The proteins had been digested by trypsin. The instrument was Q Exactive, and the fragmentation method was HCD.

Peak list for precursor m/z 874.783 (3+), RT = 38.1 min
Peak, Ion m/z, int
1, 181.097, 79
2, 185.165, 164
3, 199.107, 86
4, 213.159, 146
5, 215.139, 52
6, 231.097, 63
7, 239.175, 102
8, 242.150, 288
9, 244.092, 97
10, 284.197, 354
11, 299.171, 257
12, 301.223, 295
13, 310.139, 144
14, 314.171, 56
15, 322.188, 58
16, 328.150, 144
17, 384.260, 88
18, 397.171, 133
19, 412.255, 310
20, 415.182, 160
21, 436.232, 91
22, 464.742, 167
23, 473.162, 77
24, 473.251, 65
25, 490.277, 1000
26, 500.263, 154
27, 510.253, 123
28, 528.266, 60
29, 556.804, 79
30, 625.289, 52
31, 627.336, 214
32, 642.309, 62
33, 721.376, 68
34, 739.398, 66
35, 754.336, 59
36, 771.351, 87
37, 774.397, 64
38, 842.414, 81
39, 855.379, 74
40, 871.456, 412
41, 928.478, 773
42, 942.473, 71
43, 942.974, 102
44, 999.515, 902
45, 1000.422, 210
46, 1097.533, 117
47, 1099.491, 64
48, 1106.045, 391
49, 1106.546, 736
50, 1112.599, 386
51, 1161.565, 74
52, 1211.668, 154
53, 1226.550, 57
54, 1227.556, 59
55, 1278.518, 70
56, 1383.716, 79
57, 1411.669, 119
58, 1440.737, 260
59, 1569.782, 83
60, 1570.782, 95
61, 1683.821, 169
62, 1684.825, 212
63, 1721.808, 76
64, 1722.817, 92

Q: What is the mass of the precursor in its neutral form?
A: Subtract 1.00728 from the m/z and multiply the result by 3: 2621.327 Da.

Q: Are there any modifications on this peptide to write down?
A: Negative.

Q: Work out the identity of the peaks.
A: 322.188 is y2 +FR, 490.277 is y4 +PA, 627.336 is y5 +H, 314.171 is y5^2+, 774.397 is y6 +F, 871.456 is y7 +P, 436.232 is y7^2+, 928.478 is y8 +G, 464.742 is y8^2+, 999.515 is y9 +A, 500.263 is y9^2+, 1112.599 is y10 +I, 556.804 is y10^2+, 1211.668 is y11 +V, 1383.716 is y13 +GD, 1440.737 is y14 +G, 1569.782 is y15 +E, 1683.821 is y16 +N, 842.414 is y16^2+, 942.473 is y18^2+ +SI, 1106.045 is y21^2+ +PTE, 284.197 is b3 +IGL, 412.255 is b4 +Q, 739.398 is b7 +PTE, 1411.669 is b14, 473.251 is y4-NH3, 1097.533 is y21-NH3^2+, 1161.565 is y22-NH3^2+, 1106.546 is b22-H2O^2+, 384.260 is a4, 181.097 is internal PT-H2O, 185.165 is internal VI-CO, 199.107 is internal PT, 213.159 is internal VI, 231.097 is internal TE, 242.150 is internal LQ, 244.092 is internal NE, 299.171 is internal GLQ, 310.139 is internal PTE-H2O, 328.150 is internal PTE, 415.182 is internal PTES, 528.266 is internal PTESI, 642.309 is internal PTESIN, 942.974 is y18^2+ iso1, 1570.782 is y15 iso1, 1684.825 is y16 iso1

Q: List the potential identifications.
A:
  IGLQPTESINEGGDVIAGPFHPAFR (confidence 0.99)

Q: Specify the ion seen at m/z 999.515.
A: m/z 999.515 is y9: the last 9 residues (AGPFHPAFR), charge 1+.